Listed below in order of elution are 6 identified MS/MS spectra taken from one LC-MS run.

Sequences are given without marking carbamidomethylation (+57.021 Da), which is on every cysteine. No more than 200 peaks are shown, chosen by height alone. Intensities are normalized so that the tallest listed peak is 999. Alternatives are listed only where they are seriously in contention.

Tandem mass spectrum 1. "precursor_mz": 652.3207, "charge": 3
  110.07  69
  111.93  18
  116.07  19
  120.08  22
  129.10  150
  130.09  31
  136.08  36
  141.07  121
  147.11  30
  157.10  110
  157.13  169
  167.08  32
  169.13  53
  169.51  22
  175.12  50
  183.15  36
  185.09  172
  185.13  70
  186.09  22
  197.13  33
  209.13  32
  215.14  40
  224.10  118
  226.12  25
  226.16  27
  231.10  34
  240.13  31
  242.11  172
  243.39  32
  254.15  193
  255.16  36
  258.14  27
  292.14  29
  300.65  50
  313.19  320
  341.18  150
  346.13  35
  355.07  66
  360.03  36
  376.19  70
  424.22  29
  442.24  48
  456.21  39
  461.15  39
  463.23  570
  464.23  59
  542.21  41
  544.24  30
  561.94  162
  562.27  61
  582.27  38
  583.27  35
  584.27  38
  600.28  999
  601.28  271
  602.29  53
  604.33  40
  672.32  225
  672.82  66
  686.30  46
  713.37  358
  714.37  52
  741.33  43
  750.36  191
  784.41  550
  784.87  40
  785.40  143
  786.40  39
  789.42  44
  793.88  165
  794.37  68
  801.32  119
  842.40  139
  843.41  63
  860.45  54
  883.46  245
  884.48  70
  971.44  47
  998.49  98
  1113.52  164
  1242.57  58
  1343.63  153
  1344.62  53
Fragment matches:
| m/z | ion |
|---|---|
| 175.12 | y1 |
| 376.19 | y3 |
| 463.23 | y4 |
| 600.28 | y5 |
| 300.65 | y5++ |
| 784.41 | y7 |
| 883.46 | y8 |
| 442.24 | y8++ |
| 998.49 | y9 |
| 1113.52 | y10 |
| 1343.63 | y12 |
| 672.32 | y12++ |
| 750.36 | y14++ |
| 793.88 | y15++ |
| 842.40 | y16++ |
| 561.94 | y16+++ |
| 713.37 | b8 |
| 1242.57 | b13 |
| 582.27 | y5-H2O |
| 583.27 | y5-NH3 |
| 784.87 | y15-H2O++ |
| 141.07 | b2-H2O |
| 254.15 | b3-H2O |
| 129.10 | int(GV-CO) |
| 157.10 | int(GV) |
| 157.13 | int(AI-CO) |
| 167.08 | int(PS-H2O) |
| 185.09 | int(PS) |
| 185.13 | int(AI) |
| 197.13 | int(TL-H2O) |
| 215.14 | int(TL) |
| 224.10 | int(PSG-H2O) |
| 231.10 | int(TE) |
| 240.13 | int(GVT-H2O) |
| 242.11 | int(PSG) |
| 258.14 | int(GVT) |
| 341.18 | int(PSGV) |
| 461.15 | int(TEDD) |
| 110.07 | immonium H |
| 255.16 | b3-H2O isotope |
| 464.23 | y4 isotope |
| 562.27 | y16+++ isotope |
| 601.28 | y5 isotope |
| 602.29 | y5 2nd isotope |
| 672.82 | y12++ isotope |
| 714.37 | b8 isotope |
| 1344.62 | y12 isotope |
Candidate sequences:
1. GTLPSGVTEDDVAIHSNSR	firm, 99%
Precursor mass error: +0.5 ppm
Explained intensity: 79%
Residues whose order the peaks leave open: G1-L3, G6-V7, N17-S18

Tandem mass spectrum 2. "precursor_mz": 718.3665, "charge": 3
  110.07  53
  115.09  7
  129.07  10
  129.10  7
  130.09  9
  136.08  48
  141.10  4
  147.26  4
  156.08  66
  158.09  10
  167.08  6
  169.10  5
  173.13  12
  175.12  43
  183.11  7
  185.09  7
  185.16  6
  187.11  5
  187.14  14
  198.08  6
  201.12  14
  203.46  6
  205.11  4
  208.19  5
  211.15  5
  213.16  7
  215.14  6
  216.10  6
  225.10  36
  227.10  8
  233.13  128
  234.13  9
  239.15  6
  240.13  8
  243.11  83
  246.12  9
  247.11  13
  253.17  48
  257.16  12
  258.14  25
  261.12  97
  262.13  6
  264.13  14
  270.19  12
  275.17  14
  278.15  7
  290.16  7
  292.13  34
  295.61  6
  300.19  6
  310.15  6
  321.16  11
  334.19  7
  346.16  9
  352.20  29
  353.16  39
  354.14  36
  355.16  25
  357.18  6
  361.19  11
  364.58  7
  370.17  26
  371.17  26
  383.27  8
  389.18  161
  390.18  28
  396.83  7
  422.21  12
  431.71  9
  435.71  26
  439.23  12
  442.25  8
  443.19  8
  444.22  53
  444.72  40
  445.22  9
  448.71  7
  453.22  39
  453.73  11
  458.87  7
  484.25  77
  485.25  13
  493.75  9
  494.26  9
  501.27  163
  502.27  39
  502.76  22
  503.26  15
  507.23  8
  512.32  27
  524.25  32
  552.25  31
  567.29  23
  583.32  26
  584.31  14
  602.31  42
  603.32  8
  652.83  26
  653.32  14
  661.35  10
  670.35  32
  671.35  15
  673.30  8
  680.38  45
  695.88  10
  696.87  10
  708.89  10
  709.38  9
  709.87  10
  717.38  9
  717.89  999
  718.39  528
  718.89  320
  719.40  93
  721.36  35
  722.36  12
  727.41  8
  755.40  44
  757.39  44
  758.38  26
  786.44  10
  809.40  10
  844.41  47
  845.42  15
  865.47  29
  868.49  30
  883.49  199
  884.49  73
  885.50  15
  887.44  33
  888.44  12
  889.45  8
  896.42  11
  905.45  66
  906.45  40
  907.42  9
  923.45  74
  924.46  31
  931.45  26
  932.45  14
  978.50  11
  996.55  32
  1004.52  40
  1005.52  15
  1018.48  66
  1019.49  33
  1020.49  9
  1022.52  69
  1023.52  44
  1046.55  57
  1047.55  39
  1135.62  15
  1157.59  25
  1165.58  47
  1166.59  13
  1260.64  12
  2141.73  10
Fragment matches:
| m/z | ion |
|---|---|
| 156.08 | y1 |
| 243.11 | y2 |
| 371.17 | y3 |
| 484.25 | y4 |
| 583.32 | y5 |
| 670.35 | y6 |
| 757.39 | y7 |
| 844.41 | y8 |
| 931.45 | y9 |
| 1018.48 | y10 |
| 809.40 | y16++ |
| 215.14 | b2 |
| 352.20 | b3 |
| 721.36 | b7 |
| 361.19 | b7++ |
| 923.45 | b9 |
| 1022.52 | b10 |
| 1135.62 | b11 |
| 225.10 | y2-H2O |
| 353.16 | y3-H2O |
| 354.14 | y3-NH3 |
| 653.32 | y6-NH3 |
| 334.19 | b3-H2O |
| 905.45 | b9-H2O |
| 453.22 | b9-H2O++ |
| 1004.52 | b10-H2O |
| 502.76 | b10-H2O++ |
| 187.14 | a2 |
| 300.19 | int(VIS) |
| 370.17 | int(PSGQ) |
| 110.07 | immonium H |
| 453.73 | b9-H2O++ isotope |
| 485.25 | y4 isotope |
| 503.26 | b10-H2O++ isotope |
| 671.35 | y6 isotope |
| 722.36 | b7 isotope |
| 845.42 | y8 isotope |
| 906.45 | b9-H2O isotope |
| 924.46 | b9 isotope |
| 932.45 | y9 isotope |
| 1005.52 | b10-H2O isotope |
| 1023.52 | b10 isotope |
Candidate sequences:
1. TIHPSGQTTVISSSSSVLQSH	firm, 99%
Precursor mass error: +0.8 ppm
Explained intensity: 23%
Residues whose order the peaks leave open: T1-I2, P4-S5, G6-Q7

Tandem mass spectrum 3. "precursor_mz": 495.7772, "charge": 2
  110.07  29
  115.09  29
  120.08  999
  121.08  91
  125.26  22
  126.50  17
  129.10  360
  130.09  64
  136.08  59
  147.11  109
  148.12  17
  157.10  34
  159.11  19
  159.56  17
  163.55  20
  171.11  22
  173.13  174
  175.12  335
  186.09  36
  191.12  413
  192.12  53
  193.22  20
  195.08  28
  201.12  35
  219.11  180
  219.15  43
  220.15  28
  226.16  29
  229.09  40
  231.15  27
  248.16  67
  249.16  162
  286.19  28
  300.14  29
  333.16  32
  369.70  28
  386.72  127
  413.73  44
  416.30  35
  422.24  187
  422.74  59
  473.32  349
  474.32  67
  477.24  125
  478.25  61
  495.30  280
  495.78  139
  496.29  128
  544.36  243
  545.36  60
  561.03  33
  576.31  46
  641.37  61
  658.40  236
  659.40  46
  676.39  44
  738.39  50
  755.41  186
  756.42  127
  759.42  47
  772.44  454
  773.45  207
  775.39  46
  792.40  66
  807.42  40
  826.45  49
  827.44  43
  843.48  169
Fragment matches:
| m/z | ion |
|---|---|
| 175.12 | y1 |
| 416.30 | y3 |
| 473.32 | y4 |
| 544.36 | y5 |
| 658.40 | y6 |
| 772.44 | y7 |
| 386.72 | y7++ |
| 843.48 | y8 |
| 422.24 | y8++ |
| 219.11 | b2 |
| 333.16 | b3 |
| 286.19 | y2-NH3 |
| 641.37 | y6-NH3 |
| 755.41 | y7-NH3 |
| 826.45 | y8-NH3 |
| 413.73 | y8-NH3++ |
| 191.12 | a2 |
| 495.78 | parent++ |
| 186.09 | int(AN) |
| 229.09 | int(NN) |
| 120.08 | immonium F |
| 121.08 | immonium F isotope |
| 192.12 | a2 isotope |
| 422.74 | y8++ isotope |
| 474.32 | y4 isotope |
| 545.36 | y5 isotope |
| 659.40 | y6 isotope |
| 756.42 | y7-NH3 isotope |
| 773.45 | y7 isotope |
Candidate sequences:
1. FANNAGLKR	firm, 99%
Precursor mass error: -0.8 ppm
Explained intensity: 67%
Residues whose order the peaks leave open: L7-K8

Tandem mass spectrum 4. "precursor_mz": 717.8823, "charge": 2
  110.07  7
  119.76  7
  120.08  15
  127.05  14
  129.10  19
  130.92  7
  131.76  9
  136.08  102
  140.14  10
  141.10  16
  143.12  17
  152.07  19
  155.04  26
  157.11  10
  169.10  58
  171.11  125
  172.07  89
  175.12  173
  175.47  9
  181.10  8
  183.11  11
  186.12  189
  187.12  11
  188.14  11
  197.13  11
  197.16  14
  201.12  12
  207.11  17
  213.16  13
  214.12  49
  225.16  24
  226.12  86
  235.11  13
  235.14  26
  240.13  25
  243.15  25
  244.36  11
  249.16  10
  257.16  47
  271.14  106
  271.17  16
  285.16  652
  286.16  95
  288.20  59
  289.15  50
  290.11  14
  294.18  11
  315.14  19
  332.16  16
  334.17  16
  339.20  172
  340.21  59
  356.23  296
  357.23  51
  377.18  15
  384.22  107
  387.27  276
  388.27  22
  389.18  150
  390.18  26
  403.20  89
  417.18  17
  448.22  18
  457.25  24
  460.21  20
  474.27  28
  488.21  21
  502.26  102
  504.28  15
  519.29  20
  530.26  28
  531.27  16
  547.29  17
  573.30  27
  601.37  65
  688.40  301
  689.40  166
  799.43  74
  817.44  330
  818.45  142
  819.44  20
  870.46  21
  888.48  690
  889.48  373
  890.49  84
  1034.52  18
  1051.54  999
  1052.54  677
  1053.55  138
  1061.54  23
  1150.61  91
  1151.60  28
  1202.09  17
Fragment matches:
| m/z | ion |
|---|---|
| 175.12 | y1 |
| 288.20 | y2 |
| 387.27 | y3 |
| 601.37 | y5 |
| 688.40 | y6 |
| 817.44 | y7 |
| 888.48 | y8 |
| 1051.54 | y9 |
| 1150.61 | y10 |
| 171.11 | b2 |
| 285.16 | b3 |
| 384.22 | b4 |
| 547.29 | b5 |
| 157.11 | y1-H2O |
| 799.43 | y7-H2O |
| 870.46 | y8-H2O |
| 1034.52 | y9-NH3 |
| 530.26 | b5-NH3 |
| 143.12 | a2 |
| 257.16 | a3 |
| 356.23 | a4 |
| 172.07 | int(GN) |
| 186.12 | int(NV-CO) |
| 207.11 | int(YA-CO) |
| 213.16 | int(VL) |
| 214.12 | int(NV) |
| 235.11 | int(YA) |
| 271.14 | int(GNV) |
| 334.17 | int(VYA) |
| 377.18 | int(NVY) |
| 448.22 | int(NVYA) |
| 136.08 | immonium Y |
| 286.16 | b3 isotope |
| 357.23 | a4 isotope |
| 388.27 | y3 isotope |
| 689.40 | y6 isotope |
| 818.45 | y7 isotope |
| 819.44 | y7 2nd isotope |
| 889.48 | y8 isotope |
| 890.49 | y8 2nd isotope |
| 1052.54 | y9 isotope |
| 1053.55 | y9 2nd isotope |
Candidate sequences:
1. LGNVYAESVDVLR	firm, 99%
Precursor mass error: -1.0 ppm
Explained intensity: 82%
Residues whose order the peaks leave open: L1-G2, V9-D10

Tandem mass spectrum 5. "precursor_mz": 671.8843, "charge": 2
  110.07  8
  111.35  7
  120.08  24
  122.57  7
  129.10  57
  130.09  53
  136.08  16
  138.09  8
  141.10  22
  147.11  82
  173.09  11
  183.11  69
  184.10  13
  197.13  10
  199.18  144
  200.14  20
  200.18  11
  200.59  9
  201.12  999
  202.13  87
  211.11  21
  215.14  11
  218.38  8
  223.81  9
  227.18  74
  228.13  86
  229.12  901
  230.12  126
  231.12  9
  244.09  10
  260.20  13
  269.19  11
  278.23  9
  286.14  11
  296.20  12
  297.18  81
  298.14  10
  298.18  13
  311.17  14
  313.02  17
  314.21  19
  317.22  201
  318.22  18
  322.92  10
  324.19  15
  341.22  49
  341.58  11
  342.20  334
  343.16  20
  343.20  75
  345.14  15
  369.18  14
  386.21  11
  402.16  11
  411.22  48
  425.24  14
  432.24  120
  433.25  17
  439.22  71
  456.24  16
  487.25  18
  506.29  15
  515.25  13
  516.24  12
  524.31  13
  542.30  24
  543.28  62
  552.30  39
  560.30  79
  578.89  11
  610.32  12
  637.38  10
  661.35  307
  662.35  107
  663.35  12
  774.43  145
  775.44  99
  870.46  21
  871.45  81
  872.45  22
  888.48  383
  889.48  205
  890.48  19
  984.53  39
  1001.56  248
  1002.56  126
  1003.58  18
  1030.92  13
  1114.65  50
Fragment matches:
| m/z | ion |
|---|---|
| 147.11 | y1 |
| 260.20 | y2 |
| 317.22 | y3 |
| 432.24 | y4 |
| 560.30 | y5 |
| 661.35 | y6 |
| 774.43 | y7 |
| 888.48 | y8 |
| 1001.56 | y9 |
| 1114.65 | y10 |
| 229.12 | b2 |
| 342.20 | b3 |
| 129.10 | y1-H2O |
| 130.09 | y1-NH3 |
| 542.30 | y5-H2O |
| 543.28 | y5-NH3 |
| 871.45 | y8-NH3 |
| 984.53 | y9-NH3 |
| 211.11 | b2-H2O |
| 324.19 | b3-H2O |
| 552.30 | b5-NH3 |
| 201.12 | a2 |
| 314.21 | a3 |
| 197.13 | int(LT-H2O) |
| 199.18 | int(LI-CO) |
| 200.14 | int(LN-CO) |
| 215.14 | int(LT) |
| 227.18 | int(LI) |
| 228.13 | int(LN) |
| 244.09 | int(QD) |
| 286.14 | int(DGI) |
| 341.22 | int(ILN) |
| 200.18 | int(LI-CO) isotope |
| 202.13 | a2 isotope |
| 230.12 | b2 isotope |
| 318.22 | y3 isotope |
| 343.20 | b3 isotope |
| 433.25 | y4 isotope |
| 662.35 | y6 isotope |
| 663.35 | y6 2nd isotope |
| 775.44 | y7 isotope |
| 872.45 | y8-NH3 isotope |
| 889.48 | y8 isotope |
| 890.48 | y8 2nd isotope |
| 1002.56 | y9 isotope |
Candidate sequences:
1. DLILNLTQDGIK	firm, 99%
Precursor mass error: +2.7 ppm
Explained intensity: 88%
Residues whose order the peaks leave open: D1-L2

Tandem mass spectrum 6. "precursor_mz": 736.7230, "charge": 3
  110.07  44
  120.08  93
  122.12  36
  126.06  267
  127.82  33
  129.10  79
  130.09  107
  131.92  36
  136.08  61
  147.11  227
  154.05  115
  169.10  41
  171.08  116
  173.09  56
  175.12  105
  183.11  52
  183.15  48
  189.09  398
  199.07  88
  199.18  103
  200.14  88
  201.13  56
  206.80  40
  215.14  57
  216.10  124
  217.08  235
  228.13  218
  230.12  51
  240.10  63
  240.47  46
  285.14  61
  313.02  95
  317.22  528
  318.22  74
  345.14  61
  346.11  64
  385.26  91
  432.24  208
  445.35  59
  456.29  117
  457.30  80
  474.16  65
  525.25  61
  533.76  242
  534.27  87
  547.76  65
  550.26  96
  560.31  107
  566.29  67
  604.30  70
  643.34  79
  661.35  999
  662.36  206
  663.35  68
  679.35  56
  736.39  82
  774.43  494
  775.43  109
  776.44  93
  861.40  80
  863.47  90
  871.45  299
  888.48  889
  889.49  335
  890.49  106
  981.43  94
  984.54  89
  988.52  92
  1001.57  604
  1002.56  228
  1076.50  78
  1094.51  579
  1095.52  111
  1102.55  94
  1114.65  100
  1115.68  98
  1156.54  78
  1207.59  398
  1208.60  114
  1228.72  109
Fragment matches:
| m/z | ion |
|---|---|
| 147.11 | y1 |
| 317.22 | y3 |
| 432.24 | y4 |
| 560.31 | y5 |
| 661.35 | y6 |
| 774.43 | y7 |
| 888.48 | y8 |
| 1001.57 | y9 |
| 1114.65 | y10 |
| 217.08 | b2 |
| 345.14 | b3 |
| 981.43 | b9 |
| 1094.51 | b10 |
| 547.76 | b10++ |
| 1207.59 | b11 |
| 604.30 | b11++ |
| 129.10 | y1-H2O |
| 130.09 | y1-NH3 |
| 643.34 | y6-H2O |
| 871.45 | y8-NH3 |
| 984.54 | y9-NH3 |
| 199.07 | b2-H2O |
| 1076.50 | b10-H2O |
| 189.09 | a2 |
| 183.11 | int(LS-H2O) |
| 200.14 | int(LN-CO) |
| 201.13 | int(LS) |
| 215.14 | int(LT) |
| 216.10 | int(QS) |
| 228.13 | int(LN) |
| 230.12 | int(TQ) |
| 550.26 | int(PLSHD) |
| 110.07 | immonium H |
| 318.22 | y3 isotope |
| 662.36 | y6 isotope |
| 775.43 | y7 isotope |
| 776.44 | y7 2nd isotope |
| 889.49 | y8 isotope |
| 890.49 | y8 2nd isotope |
| 1095.52 | b10 isotope |
| 1208.60 | b11 isotope |
Candidate sequences:
1. SEQSPLSHDLILNLTQDGIK	firm, 99%
Precursor mass error: +1.7 ppm
Explained intensity: 72%
Residues whose order the peaks leave open: S1-E2, S4-D9, G18-I19

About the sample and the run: Biological source: Homo sapiens. Ion dissociation was performed by HCD.